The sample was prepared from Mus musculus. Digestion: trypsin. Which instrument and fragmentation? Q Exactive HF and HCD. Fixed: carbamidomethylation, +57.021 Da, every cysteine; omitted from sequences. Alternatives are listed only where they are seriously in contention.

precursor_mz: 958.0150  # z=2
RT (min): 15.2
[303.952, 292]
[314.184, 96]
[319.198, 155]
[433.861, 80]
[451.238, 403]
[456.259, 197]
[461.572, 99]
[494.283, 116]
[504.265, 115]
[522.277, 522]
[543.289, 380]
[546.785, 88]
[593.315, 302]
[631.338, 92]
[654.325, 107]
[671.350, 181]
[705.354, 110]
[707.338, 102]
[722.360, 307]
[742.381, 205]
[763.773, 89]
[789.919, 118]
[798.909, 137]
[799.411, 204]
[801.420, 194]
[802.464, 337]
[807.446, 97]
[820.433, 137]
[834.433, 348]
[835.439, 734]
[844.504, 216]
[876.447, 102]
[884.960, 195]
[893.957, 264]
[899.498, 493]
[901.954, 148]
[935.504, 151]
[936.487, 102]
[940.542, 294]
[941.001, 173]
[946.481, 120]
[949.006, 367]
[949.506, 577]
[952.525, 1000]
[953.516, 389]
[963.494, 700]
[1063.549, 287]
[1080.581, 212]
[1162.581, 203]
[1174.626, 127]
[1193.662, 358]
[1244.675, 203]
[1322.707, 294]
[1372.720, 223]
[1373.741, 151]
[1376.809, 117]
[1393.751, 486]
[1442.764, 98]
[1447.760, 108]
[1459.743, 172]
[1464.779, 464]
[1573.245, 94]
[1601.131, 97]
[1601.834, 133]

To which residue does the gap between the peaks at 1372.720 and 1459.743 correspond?
They sit 87.023 apart, and that matches serine (S) (residue mass 87.032).

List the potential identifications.
#1 KGQHAAEIQPLAQSHATK, 0.99

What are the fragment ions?
314.184 -> b3, 319.198 -> y3, 451.238 -> b4, 456.259 -> y4, 494.283 -> a5, 504.265 -> b5-H2O, 522.277 -> b5, 543.289 -> y5, 593.315 -> b6, 654.325 -> y6-NH3, 671.350 -> y6, 722.360 -> b7, 742.381 -> y7, 789.919 -> b15-H2O++, 798.909 -> b15++, 799.411 -> b15++ isotope, 801.420 -> y15++, 807.446 -> a8, 834.433 -> b16++, 835.439 -> b8, 876.447 -> b17-NH3++, 884.960 -> b17++, 893.957 -> y17++, 935.504 -> y9-NH3, 946.481 -> b9-NH3, 949.006 -> prec-H2O++, 949.506 -> prec-NH3++, 952.525 -> y9, 963.494 -> b9, 1063.549 -> y10-NH3, 1080.581 -> y10, 1193.662 -> y11, 1244.675 -> b12, 1322.707 -> y12, 1372.720 -> b13, 1393.751 -> y13, 1442.764 -> b14-NH3, 1447.760 -> y14-NH3, 1459.743 -> b14, 1464.779 -> y14, 1601.834 -> y15